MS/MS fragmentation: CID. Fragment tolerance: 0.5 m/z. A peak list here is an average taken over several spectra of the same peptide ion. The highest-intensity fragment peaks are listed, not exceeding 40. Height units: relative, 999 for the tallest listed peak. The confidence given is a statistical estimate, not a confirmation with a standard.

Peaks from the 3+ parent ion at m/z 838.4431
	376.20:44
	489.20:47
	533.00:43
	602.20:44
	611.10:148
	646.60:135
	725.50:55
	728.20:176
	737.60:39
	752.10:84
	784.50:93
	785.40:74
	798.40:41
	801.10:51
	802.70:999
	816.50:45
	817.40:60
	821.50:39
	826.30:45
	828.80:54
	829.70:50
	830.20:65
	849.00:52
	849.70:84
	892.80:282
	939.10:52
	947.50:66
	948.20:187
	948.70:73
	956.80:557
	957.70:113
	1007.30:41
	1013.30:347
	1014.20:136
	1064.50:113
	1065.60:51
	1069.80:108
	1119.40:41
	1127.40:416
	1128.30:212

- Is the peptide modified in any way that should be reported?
  The answer is no.

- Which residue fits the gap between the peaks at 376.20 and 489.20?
  Spacing 113.00 -> leucine or isoleucine (L/I), residue mass 113.08.

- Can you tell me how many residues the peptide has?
  Residues: 21.

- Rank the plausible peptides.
  LFDLIQSELYARPDDVHVNIR
Est. probability: 0.99

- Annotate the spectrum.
  b_3 (376.20), b_4 (489.20), y_9++ (533.00), y_10++ (611.10), y_11++ (646.60), b_12++ (725.50), y_12++ (728.20), y_6 (737.60), y_19+++ (752.10), y_13++ (784.50), b_7 (817.40), y_14++ (849.00), y_15++ (892.80), y_16-H2O++ (947.50), y_16++ (956.80), b_17++ (1007.30), y_17++ (1013.30), y_9 (1064.50), y_9 M+1 (1065.60), y_18++ (1069.80), y_19++ (1127.40)

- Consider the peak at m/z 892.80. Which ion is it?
  Ion y_15++ is the peak at m/z 892.80: the last 15 residues (SELYARPDDVHVNIR), charge 2+.

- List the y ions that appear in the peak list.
  y6, y9, y10, y11, y12, y13, y14, y15, y16, y17, y18 and y19.